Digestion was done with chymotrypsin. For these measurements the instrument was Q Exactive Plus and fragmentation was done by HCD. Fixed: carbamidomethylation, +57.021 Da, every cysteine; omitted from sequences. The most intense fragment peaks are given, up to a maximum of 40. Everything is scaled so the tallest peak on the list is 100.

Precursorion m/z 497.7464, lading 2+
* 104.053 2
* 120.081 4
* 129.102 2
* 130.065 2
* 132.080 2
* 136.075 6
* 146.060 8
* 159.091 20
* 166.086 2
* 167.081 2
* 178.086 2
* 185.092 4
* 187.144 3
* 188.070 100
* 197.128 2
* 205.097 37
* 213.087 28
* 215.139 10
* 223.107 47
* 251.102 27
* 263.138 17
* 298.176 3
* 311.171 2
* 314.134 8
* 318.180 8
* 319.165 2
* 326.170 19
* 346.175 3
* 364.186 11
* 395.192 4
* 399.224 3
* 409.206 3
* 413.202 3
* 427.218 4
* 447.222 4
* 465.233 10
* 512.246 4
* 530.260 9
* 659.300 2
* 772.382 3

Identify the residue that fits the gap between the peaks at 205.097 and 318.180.
The step is 113.083; leucine or isoleucine (L/I) has residue mass 113.084 and matches it.

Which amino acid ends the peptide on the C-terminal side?
It is tryptophan (W).

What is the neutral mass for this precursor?
That works out to 993.478 Da: (m/z − 1.00728) × 2.

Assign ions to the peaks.
| m/z | ion |
|---|---|
| 205.097 | y1 |
| 318.180 | y2 |
| 530.260 | y4 |
| 251.102 | b2 |
| 364.186 | b3 |
| 465.233 | b4 |
| 512.246 | y4-H2O |
| 346.175 | b3-H2O |
| 447.222 | b4-H2O |
| 659.300 | b6-H2O |
| 772.382 | b7-H2O |
| 223.107 | a2 |
| 185.092 | PD-CO internal |
| 187.144 | LT-CO internal |
| 197.128 | LT-H2O internal |
| 213.087 | PD internal |
| 215.139 | LT internal |
| 314.134 | TPD internal |
| 326.170 | PDL internal |
| 427.218 | LTPD internal |
| 136.075 | Imm-Y |
| 159.091 | Imm-W |

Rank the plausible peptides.
SYLTPDLW
Match confidence: 0.99

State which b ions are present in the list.
b2, b3 and b4.

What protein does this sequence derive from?
Small ribosomal subunit protein uS5 (RPS2, P15880), residues 249 to 256.

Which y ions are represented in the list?
y1, y2 and y4.